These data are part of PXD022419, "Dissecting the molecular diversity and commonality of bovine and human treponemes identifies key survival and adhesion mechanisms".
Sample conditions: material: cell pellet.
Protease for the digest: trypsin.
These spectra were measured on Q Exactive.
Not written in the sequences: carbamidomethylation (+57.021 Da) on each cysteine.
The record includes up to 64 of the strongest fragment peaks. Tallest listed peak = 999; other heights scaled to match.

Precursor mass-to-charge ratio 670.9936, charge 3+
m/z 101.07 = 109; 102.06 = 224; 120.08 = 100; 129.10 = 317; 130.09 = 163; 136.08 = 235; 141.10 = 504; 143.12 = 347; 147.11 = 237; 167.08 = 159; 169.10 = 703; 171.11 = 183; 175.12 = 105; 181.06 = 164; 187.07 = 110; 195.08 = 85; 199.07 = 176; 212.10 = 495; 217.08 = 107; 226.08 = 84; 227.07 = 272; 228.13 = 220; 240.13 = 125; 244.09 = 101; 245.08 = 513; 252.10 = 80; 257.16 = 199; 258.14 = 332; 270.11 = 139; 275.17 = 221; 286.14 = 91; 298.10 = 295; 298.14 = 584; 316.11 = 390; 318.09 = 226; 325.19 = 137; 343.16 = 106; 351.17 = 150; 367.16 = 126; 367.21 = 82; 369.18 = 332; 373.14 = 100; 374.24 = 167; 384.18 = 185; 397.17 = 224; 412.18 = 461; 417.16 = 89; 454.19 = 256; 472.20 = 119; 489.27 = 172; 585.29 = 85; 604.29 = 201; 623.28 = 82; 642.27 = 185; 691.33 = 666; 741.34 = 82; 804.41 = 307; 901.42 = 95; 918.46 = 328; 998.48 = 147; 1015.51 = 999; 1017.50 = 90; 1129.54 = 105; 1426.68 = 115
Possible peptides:
#1 EDAVGIPAENPNLSDDVQK, probability 0.99
Modified residues: none
Elemental formula: C84H135N23O34
Calculated mass: 2009.9542 Da
Error: +2.4 ppm
Explained intensity: 83%
Cleavages seen: 14 of 18
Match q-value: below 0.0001
From protein: ABC transporter substrate-binding protein PnrA-like domain-containing protein (HMPREF9195_00118, A0AA87THL6)
Peak annotations:
m/z 101.07: immonium Q
m/z 102.06: a1
m/z 129.10: y1-H2O
m/z 130.09: y1-NH3
m/z 141.10: internal-PA-CO
m/z 143.12: internal-AV-CO
m/z 147.11: y1
m/z 169.10: internal-PA
m/z 171.11: internal-AV
m/z 187.07: internal-DA
m/z 212.10: internal-NP
m/z 217.08: a2
m/z 226.08: internal-EN-H2O
m/z 227.07: b2-H2O
m/z 228.13: internal-NL
m/z 244.09: internal-EN
m/z 245.08: b2
m/z 257.16: y2-H2O
m/z 258.14: y2-NH3
m/z 275.17: y2
m/z 286.14: internal-DAV
m/z 298.10: b3-H2O
m/z 298.14: internal-PAE
m/z 316.11: b3
m/z 318.09: internal-SDD
m/z 325.19: internal-PNL
m/z 343.16: internal-DVQ
m/z 374.24: y3
m/z 397.17: b4-H2O
m/z 412.18: internal-PAEN
m/z 417.16: internal-SDDV
m/z 454.19: b5-H2O
m/z 472.20: b5
m/z 489.27: y4
m/z 585.29: b6
m/z 604.29: y5
m/z 623.28: internal-PAENPN
m/z 642.27: internal-PNLSDD
m/z 691.33: y6
m/z 804.41: y7
m/z 901.42: y8-NH3
m/z 918.46: y8
m/z 998.48: y9-NH3
m/z 1015.51: y9
m/z 1129.54: y10
m/z 1426.68: y13